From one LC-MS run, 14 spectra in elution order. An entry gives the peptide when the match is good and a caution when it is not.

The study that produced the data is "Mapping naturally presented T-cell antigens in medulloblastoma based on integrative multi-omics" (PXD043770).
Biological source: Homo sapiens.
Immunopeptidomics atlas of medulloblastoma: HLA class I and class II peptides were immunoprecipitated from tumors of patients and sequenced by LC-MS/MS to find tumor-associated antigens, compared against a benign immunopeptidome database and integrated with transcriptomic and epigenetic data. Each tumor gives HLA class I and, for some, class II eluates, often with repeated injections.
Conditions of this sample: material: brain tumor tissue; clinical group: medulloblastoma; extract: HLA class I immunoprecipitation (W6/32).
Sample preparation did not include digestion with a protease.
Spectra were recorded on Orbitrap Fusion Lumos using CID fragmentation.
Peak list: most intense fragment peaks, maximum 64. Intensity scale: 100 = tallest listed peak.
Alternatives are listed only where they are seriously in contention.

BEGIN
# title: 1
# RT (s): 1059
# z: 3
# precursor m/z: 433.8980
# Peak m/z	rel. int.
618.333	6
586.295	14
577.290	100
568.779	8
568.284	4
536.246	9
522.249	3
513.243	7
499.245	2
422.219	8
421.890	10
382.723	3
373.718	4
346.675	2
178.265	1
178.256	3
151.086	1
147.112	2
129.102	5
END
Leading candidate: not identified

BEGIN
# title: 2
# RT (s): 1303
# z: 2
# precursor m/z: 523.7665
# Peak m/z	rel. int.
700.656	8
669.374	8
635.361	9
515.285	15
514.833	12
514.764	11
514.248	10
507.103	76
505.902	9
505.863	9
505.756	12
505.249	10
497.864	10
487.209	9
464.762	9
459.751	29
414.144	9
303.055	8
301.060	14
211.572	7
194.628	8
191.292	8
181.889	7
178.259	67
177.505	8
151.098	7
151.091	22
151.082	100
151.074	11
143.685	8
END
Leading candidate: no reliable match

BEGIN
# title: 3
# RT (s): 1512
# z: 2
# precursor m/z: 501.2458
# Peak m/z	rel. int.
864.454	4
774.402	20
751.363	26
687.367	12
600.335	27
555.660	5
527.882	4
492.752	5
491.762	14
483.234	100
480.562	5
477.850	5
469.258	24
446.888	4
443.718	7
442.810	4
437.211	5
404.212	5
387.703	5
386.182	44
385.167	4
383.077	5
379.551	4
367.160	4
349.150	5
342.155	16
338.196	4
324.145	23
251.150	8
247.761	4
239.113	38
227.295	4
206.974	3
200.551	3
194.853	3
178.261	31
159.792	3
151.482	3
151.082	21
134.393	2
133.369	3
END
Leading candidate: unidentified

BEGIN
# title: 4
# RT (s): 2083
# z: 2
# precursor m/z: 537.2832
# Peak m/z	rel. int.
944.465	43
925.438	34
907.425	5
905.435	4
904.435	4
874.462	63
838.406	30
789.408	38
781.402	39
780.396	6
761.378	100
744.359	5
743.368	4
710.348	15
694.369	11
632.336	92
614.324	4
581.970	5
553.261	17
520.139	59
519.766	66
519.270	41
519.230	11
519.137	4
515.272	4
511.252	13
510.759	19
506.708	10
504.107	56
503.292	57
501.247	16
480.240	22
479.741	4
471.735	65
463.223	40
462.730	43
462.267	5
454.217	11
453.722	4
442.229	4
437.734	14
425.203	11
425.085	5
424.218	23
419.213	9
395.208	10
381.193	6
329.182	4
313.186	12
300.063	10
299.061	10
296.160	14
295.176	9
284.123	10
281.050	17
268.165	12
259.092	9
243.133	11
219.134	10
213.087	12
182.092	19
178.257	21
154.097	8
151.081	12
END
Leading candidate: QAIEERQSL
Confidence in the match: firm
Molecular formula: C44H76N14O17
Calculated monoisotopic mass: 1072.5513 Da
Source protein: Macrophage-expressed gene 1 protein (MPEG1, Q2M385)
Order taken from the database: Q1-A2, R6-Q7
Marked peaks:
- 182.092: b2-H2O
- 219.134: y2
- 243.133: internal IE
- 259.092: internal EE
- 295.176: b3-H2O
- 296.160: b3-NH3
- 313.186: b3
- 329.182: y3-H2O
- 381.193: y6²⁺
- 419.213: b7-H2O²⁺
- 424.218: b4-H2O
- 425.203: b4-NH3
- 437.734: y7²⁺
- 442.229: b4
- 462.730: b8-H2O²⁺
- 463.223: b8-NH3²⁺
- 471.735: b8²⁺
- 503.292: y4
- 553.261: b5-H2O
- 614.324: y5-H2O
- 632.336: y5
- 710.348: b6-NH3
- 743.368: y6-H2O
- 761.378: y6
- 838.406: b7-NH3
- 874.462: y7
- 925.438: b8-NH3
Probable co-eluting peptide: APDPTESRSL, 2+, precursor 536.77. Ions: b3 284.123, y4 462.267, y7 789.408, y8 904.435

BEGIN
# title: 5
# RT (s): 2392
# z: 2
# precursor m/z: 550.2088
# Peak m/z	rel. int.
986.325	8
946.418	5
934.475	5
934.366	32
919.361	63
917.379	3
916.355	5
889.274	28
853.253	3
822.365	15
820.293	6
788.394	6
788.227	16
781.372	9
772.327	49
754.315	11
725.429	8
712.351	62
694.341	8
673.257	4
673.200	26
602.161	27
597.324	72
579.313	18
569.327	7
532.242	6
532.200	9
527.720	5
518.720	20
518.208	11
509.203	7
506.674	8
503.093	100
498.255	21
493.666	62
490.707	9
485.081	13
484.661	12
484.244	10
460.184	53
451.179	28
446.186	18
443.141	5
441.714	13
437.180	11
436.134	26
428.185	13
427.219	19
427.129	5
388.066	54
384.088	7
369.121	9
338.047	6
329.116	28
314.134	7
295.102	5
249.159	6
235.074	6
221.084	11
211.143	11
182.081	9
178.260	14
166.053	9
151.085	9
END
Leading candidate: IPCSDDCSLM(ox)
Confidence in the match: fair
Marked peaks:
- 166.053: y1
- 211.143: b2
- 518.208: precursor-CH4SO²⁺
- 889.274: y8
- 916.355: b9-H2O
- 934.366: b9
- 986.325: y9

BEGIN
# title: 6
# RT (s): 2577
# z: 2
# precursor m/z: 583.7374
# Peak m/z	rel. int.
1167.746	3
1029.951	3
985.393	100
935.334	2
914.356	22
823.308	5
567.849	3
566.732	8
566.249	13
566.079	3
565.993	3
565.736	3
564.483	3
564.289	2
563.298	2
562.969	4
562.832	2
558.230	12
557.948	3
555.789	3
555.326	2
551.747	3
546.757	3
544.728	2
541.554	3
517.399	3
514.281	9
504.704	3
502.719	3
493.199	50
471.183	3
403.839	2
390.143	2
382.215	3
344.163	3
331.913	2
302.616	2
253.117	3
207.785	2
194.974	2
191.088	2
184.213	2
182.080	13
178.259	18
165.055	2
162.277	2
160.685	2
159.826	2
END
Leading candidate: M(ox)PVDPDNEAY
Confidence in the match: good
Molecular formula: C49H71N11O20S
Calculated monoisotopic mass: 1165.4598 Da
Source protein: Alpha-synuclein (SNCA, P37840)
Order taken from the database: M1-V3, D4-E8
Marked peaks:
- 182.080: y1
- 253.117: y2
- 344.163: b3
- 823.308: y7
- 914.356: b8
- 985.393: b9

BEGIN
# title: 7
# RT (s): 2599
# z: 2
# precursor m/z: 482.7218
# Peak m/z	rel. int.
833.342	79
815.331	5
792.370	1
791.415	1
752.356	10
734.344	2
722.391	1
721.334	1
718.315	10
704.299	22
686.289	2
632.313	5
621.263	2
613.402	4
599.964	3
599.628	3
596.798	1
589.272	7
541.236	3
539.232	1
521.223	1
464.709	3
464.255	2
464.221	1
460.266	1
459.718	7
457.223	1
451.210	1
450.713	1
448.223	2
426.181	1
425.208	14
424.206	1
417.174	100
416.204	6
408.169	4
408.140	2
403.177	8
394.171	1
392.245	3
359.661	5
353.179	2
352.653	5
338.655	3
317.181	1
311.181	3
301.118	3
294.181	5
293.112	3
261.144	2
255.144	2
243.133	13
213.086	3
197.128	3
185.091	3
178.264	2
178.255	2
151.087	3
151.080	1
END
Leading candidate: DPGRDYEL
Confidence in the match: firm
Molecular formula: C41H61N11O16
Calculated monoisotopic mass: 963.4298 Da
Source protein: THO complex subunit 5 (THOC5, Q13769)
Order taken from the database: G3-R4
Marked peaks:
- 185.091: a2
- 213.086: b2
- 243.133: y2-H2O
- 261.144: y2
- 293.112: internal YE
- 311.181: internal PGR
- 352.653: b6²⁺
- 408.140: internal DYE
- 408.169: b7-H2O²⁺
- 416.204: y7-H2O²⁺
- 417.174: b7²⁺
- 424.206: y3
- 425.208: y7²⁺
- 521.223: y4-H2O
- 539.232: y4
- 541.236: b5
- 589.272: internal PGRDY
- 686.289: b6-H2O
- 704.299: b6
- 718.315: internal PGRDYE
- 734.344: y6-H2O
- 752.356: y6
- 815.331: b7-H2O
- 833.342: b7

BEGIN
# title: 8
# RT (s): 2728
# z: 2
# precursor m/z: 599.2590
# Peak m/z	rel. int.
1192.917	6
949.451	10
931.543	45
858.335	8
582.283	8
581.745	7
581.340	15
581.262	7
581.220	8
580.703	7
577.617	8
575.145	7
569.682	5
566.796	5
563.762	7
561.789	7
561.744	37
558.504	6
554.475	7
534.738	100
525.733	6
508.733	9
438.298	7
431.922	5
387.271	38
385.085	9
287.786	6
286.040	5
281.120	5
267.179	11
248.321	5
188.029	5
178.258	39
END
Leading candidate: no peptide assigned

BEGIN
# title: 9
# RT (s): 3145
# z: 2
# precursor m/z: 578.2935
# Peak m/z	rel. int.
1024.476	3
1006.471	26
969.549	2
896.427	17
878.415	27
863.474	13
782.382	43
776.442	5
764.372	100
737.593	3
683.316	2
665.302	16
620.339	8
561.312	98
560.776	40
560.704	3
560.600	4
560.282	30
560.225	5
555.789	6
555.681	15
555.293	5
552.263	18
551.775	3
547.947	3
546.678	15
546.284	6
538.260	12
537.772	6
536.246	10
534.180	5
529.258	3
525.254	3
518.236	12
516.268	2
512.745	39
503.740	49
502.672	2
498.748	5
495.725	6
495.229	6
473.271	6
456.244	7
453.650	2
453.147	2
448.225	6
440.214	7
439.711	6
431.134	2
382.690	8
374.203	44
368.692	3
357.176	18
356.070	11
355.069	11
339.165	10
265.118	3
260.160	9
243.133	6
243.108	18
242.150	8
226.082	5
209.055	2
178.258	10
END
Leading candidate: EYSRFVNQI
Confidence in the match: firm
Molecular formula: C52H78N14O16
Calculated monoisotopic mass: 1154.5720 Da
Source protein: KH homology domain-containing protein 4 (KHDC4, Q7Z7F0)
Order taken from the database: E1-Y2
Marked peaks:
- 242.150: y2-H2O
- 243.108: internal NQ
- 243.133: y2-NH3
- 260.160: y2
- 265.118: a2
- 357.176: y3-NH3
- 374.203: y3
- 382.690: b6-H2O²⁺
- 439.711: b7-H2O²⁺
- 440.214: b7-H2O²⁺+i
- 456.244: y4-NH3
- 473.271: y4
- 503.740: b8-H2O²⁺
- 512.745: b8²⁺
- 518.236: b4-H2O
- 536.246: b4
- 620.339: y5
- 665.302: b5-H2O
- 683.316: b5
- 764.372: b6-H2O
- 776.442: y6
- 782.382: b6
- 863.474: y7
- 878.415: b7-H2O
- 896.427: b7
- 1006.471: b8-H2O
- 1024.476: b8

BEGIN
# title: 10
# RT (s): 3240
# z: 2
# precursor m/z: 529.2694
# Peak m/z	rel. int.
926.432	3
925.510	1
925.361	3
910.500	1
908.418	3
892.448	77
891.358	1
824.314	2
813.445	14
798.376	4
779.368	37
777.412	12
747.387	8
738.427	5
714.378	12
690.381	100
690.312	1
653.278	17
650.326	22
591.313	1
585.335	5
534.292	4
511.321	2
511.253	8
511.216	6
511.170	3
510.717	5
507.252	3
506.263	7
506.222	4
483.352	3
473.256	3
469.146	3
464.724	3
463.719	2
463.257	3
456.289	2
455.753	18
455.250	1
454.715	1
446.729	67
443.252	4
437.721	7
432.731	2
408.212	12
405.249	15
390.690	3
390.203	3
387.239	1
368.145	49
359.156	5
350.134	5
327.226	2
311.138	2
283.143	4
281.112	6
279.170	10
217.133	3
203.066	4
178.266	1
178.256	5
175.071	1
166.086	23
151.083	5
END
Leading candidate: HPSQTVELF
Confidence in the match: good
Molecular formula: C48H72N12O15
Calculated monoisotopic mass: 1056.5240 Da
Source protein: Transformation/transcription domain-associated protein (TRRAP, Q9Y4A5)
Order taken from the database: H1-V6
Marked peaks:
- 166.086: y1
- 279.170: y2
- 390.203: y3-H2O
- 408.212: y3
- 437.721: b8-H2O²⁺
- 443.252: internal TVEL
- 446.729: b8²⁺
- 650.326: b6
- 779.368: b7
- 892.448: b8
Probable co-eluting peptide: KYIEGVSDF, 2+, precursor 529.26. Ions: y2 281.112, y3 368.145, b3 405.249, b4 534.292, b5 591.313, y6 653.278, b6 690.381, b7 777.412

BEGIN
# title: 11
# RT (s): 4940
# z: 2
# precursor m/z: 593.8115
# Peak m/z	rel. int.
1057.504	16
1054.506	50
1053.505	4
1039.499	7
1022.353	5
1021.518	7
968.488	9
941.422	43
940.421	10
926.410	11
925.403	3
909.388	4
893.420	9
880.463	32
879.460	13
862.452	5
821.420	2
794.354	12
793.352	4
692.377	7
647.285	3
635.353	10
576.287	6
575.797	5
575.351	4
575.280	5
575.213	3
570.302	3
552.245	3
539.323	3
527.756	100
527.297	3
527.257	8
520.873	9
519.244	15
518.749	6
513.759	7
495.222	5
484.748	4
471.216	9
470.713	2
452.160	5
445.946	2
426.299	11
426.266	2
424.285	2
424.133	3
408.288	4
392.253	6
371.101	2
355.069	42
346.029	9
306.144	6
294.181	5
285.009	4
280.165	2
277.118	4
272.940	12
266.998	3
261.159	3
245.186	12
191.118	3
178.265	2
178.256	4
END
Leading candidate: no confident match

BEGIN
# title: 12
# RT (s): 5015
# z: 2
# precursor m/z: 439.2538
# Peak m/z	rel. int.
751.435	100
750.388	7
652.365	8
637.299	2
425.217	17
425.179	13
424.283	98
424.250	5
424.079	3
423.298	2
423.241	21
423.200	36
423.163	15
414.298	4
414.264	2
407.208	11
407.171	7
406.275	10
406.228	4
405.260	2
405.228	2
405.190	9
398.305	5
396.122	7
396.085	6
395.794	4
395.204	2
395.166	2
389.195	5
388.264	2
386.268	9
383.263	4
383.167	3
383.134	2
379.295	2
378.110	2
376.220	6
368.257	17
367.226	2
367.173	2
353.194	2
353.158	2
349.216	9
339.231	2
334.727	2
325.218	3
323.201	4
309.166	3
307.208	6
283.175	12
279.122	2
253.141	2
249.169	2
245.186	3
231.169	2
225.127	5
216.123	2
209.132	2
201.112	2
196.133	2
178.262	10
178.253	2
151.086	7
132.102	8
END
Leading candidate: unassigned

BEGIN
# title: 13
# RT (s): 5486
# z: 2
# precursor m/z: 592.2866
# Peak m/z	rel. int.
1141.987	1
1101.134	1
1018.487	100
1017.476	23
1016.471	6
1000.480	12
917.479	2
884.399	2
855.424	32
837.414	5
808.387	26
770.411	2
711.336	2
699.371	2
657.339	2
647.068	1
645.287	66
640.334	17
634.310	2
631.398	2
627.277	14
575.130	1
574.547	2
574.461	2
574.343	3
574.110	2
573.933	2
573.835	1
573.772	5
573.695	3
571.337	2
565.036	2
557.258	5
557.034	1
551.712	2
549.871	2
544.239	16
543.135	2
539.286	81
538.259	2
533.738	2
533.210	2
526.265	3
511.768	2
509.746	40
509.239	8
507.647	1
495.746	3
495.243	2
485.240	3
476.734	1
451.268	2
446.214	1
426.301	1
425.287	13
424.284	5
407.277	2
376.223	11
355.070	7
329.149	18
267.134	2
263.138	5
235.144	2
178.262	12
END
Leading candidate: IWDETPLYF
Confidence in the match: firm
Molecular formula: C59H78N10O16
Calculated monoisotopic mass: 1182.5597 Da
Source protein: NAD(P)H dehydrogenase [quinone] 1 (NQO1, P15559)
Order taken from the database: I1-W2, D3-E4, P6-L7
Marked peaks:
- 329.149: y2
- 539.286: y4
- 544.239: b4
- 627.277: b5-H2O
- 640.334: y5
- 645.287: b5
- 837.414: b7-H2O
- 855.424: b7
- 884.399: y7
- 1000.480: b8-H2O
- 1018.487: b8

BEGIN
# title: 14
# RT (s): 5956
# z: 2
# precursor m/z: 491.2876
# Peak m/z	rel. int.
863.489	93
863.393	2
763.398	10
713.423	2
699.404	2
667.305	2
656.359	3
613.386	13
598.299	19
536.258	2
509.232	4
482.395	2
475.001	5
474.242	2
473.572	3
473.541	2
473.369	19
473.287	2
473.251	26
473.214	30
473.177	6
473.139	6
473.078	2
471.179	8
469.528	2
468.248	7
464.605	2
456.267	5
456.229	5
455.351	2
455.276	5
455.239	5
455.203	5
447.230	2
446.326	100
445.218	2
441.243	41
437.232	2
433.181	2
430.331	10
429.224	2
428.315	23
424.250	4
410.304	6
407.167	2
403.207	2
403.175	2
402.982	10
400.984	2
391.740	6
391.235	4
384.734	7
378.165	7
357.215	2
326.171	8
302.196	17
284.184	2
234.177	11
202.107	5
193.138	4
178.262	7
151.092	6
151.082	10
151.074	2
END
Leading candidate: no confident match